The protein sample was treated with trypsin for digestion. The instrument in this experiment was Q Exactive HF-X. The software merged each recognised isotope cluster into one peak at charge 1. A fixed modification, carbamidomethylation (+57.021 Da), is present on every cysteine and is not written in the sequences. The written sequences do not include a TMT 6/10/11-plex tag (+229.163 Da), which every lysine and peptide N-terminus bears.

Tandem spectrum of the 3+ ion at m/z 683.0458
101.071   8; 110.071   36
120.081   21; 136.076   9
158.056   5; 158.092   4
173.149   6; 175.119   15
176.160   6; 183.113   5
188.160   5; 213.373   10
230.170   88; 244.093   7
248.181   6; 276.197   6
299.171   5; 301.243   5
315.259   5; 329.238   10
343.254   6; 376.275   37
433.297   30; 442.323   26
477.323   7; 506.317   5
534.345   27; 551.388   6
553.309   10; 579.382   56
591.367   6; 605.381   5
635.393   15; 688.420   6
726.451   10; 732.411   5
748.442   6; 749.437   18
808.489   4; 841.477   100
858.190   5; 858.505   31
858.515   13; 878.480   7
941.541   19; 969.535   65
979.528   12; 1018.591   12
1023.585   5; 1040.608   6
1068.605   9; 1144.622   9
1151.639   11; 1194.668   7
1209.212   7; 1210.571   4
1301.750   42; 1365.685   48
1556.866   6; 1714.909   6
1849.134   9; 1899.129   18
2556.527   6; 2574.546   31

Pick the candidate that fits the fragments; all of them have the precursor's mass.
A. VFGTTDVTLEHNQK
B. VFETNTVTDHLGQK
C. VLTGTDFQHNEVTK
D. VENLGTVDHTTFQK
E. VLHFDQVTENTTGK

E, namely VLHFDQVTENTTGK. b and y ions matched to peaks: 2 for A, 2 for B, 4 for C, 2 for D and 14 for E.

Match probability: 0.99
Assignments: y1 +K at 376.275; y2 +G at 433.297; y3 +T at 534.345; y4 +T at 635.393; y5 +N at 749.437; y6 +E at 878.480; y7 +T at 979.528; b1 +V at 329.238; b2 +L at 442.323; b3 +H at 579.382; b4 +F at 726.451; b5 +D at 841.477; b6 +Q at 969.535; b7 +V at 1068.605; y5-NH3 at 732.411; b8-H2O at 1151.639; a1 at 301.243; a3 at 551.388; a6 at 941.541; a7 at 1040.608; internal DQ at 244.093; imm(Q) at 101.071; imm(H) at 110.071; imm(F) at 120.081; intact tag at 230.170